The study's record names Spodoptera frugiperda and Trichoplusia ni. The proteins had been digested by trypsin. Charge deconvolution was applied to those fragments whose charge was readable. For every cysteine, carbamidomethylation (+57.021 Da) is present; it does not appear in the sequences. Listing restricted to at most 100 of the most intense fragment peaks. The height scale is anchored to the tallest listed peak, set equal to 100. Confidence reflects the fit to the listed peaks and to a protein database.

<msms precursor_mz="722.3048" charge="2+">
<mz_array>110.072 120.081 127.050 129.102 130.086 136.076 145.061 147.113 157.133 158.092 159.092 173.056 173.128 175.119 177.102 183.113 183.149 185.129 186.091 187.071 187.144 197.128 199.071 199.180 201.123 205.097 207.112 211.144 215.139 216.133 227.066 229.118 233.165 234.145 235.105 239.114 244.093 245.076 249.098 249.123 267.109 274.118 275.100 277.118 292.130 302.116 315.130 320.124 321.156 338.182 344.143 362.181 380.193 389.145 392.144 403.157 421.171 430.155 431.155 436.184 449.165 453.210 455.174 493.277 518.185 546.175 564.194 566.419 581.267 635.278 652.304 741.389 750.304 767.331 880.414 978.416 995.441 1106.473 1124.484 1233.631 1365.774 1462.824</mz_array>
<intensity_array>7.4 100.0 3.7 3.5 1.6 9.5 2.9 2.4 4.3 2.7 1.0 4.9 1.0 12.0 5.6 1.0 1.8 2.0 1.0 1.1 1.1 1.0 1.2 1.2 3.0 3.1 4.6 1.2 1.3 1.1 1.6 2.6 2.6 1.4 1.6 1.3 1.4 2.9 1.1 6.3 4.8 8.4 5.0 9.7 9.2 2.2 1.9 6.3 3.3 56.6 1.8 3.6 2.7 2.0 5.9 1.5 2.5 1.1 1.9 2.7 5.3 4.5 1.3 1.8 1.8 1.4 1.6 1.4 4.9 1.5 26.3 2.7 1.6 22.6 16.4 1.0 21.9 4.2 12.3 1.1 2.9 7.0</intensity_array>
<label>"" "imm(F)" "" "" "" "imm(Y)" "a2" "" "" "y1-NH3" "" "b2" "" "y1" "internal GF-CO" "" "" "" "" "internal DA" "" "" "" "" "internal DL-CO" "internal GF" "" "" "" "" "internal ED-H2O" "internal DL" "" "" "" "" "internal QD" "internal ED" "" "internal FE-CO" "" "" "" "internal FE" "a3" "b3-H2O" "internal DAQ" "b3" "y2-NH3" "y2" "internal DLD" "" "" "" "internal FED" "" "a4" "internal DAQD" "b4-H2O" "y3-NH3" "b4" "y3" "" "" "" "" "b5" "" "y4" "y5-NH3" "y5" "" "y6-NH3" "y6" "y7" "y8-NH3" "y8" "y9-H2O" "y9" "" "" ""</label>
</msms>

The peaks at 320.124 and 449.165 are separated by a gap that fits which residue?
The gap amounts to 129.041; the matching residue is glutamate (E) at residue mass 129.043.

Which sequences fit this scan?
N(deam)GFEDLDAQDYR (confidence 99%)

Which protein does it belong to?
Bleomycin hydrolase (LOC118275013, A0A9R0EYP5, Spodoptera frugiperda), residues 461 to 472; number of other genes with the same peptide: 2.

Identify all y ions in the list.
y1, y2, y3, y4, y5, y6, y7, y8 and y9.

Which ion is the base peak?
The ion at m/z 120.081 is imm(F), corresponding to the immonium ion of phenylalanine.